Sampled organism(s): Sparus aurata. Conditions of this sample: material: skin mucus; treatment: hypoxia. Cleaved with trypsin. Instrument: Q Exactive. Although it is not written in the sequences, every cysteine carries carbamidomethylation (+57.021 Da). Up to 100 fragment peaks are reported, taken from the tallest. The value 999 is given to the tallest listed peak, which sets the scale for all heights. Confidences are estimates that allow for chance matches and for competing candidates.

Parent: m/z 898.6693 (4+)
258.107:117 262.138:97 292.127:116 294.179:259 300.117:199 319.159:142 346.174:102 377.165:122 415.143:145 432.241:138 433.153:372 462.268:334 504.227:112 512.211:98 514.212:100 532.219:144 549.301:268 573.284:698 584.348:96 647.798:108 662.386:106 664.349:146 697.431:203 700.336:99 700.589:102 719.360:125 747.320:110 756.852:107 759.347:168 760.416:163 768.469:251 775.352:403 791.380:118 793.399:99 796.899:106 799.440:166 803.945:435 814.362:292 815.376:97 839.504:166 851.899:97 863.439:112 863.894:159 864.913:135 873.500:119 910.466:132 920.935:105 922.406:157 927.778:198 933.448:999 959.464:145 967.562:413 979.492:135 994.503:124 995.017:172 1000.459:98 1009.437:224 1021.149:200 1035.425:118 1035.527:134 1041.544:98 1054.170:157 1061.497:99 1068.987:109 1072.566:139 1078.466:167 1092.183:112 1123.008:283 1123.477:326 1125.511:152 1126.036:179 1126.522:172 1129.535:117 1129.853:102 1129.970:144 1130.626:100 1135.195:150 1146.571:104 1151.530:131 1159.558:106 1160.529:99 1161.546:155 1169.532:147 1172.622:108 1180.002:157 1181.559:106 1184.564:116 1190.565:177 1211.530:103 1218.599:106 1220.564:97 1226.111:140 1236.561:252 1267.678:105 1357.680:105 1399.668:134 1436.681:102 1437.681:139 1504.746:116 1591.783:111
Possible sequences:
1. STEDVFDPRPAQSSSVCHSFADVLCHISPAFK (confidence 99%)
Modified residues: only the fixed ones | Error: -2.2 ppm | Matched intensity: 28% | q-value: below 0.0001 | Organism: Sparus aurata | Measured neutral mass: 3590.648 Da
Peaks accounted for:
y2	294.179
y4	462.268
y5	549.301
y6	662.386
y7	799.440
y8	959.464
y9	1072.566
y12	1357.680
y13	1504.746
y14	1591.783
y15^2+	864.913
y25^2+	1399.668
y25^3+	933.448
y29^3+	1092.183
y30^3+	1135.195
b4	433.153
b5	532.219
b14^2+	759.347
b3-18	300.117
b4-18	415.143
b5-18	514.212
b10-18	1126.522
a5	504.227